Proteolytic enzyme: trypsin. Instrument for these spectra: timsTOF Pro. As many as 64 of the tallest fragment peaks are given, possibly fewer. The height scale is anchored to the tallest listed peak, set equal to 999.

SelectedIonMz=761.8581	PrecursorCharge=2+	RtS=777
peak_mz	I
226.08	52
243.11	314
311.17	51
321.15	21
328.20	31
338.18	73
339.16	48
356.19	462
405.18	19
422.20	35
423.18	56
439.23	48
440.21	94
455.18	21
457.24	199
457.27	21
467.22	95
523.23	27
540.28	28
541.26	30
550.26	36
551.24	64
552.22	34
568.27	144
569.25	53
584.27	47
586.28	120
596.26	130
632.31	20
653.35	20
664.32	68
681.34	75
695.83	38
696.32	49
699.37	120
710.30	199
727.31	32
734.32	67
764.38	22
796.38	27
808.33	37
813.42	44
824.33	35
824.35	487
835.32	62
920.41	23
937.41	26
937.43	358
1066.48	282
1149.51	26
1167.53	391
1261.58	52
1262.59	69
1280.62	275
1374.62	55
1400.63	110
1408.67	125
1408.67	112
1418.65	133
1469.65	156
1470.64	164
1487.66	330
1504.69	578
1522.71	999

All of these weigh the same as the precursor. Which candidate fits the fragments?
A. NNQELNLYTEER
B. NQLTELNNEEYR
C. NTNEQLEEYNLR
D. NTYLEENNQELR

B, which is NQLTELNNEEYR. Count of matched b and y ions: 1 for A, 17 for B, 1 for C and 1 for D.

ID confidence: 0.99
Marked peaks: 338.18: y2, 467.22: y3, 596.26: y4, 710.30: y5, 824.35: y6, 937.43: y7, 1066.48: y8, 1167.53: y9, 584.27: y9^2, 1280.62: y10, 1408.67: y11, 243.11: b2, 356.19: b3, 457.24: b4, 586.28: b5, 699.37: b6, 813.42: b7, 321.15: y2-NH3, 920.41: y7-NH3, 1149.51: y9-H2O, 1262.59: y10-H2O, 695.83: y11-H2O^2, 696.32: y11-NH3^2, 226.08: b2-NH3, 339.16: b3-NH3, 439.23: b4-H2O, 440.21: b4-NH3, 568.27: b5-H2O, 569.25: b5-NH3, 796.38: b7-NH3, 328.20: a3, 1522.71: parent, 457.27: internal LTEL